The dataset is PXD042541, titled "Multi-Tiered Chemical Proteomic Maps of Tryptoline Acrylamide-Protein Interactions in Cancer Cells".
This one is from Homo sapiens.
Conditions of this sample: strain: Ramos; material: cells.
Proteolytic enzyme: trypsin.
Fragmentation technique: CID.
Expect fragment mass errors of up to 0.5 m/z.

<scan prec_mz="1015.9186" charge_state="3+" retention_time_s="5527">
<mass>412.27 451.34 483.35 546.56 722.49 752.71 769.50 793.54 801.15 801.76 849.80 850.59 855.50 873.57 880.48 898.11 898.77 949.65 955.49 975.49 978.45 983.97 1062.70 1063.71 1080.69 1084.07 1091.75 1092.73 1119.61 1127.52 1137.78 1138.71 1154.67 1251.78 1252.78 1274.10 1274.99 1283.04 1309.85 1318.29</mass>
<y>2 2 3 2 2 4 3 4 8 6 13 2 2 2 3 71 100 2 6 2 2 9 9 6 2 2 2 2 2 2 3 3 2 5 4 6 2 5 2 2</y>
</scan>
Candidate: [Acetyl]-AAQVAPAAASSLGNPPPPPPSELK[TMTpro]K[TMTpro], 99%
Modified residues: acetylation on the N-terminus, a TMTpro tag on K24 and a TMTpro tag on K25; Monoisotopic mass: 3044.7156 Da; Error: +6.0 ppm; Matched intensity: 51%; Protein: AT-rich interactive domain-containing protein 1A (ARID1A, O14497); Position in protein: 2-26; Species: Homo sapiens; Observed mass: 3044.734 Da
Matched peaks: 412.27 [b4]; 451.34 [y1]; 483.35 [b5]; 722.49 [b8]; 752.71 [y8²⁺]; 793.54 [b9]; 801.15 [y9²⁺]; 849.80 [y10²⁺]; 880.48 [b10]; 898.11 [y11²⁺]; 955.49 [y12²⁺]; 983.97 [y13²⁺]; 1062.70 [b12-H2O]; 1063.71 [b12-H2O M+1]; 1080.69 [b12]; 1084.07 [y15²⁺]; 1137.78 [b13]; 1251.78 [b14]; 1252.78 [b14 M+1]; 1309.85 [y6]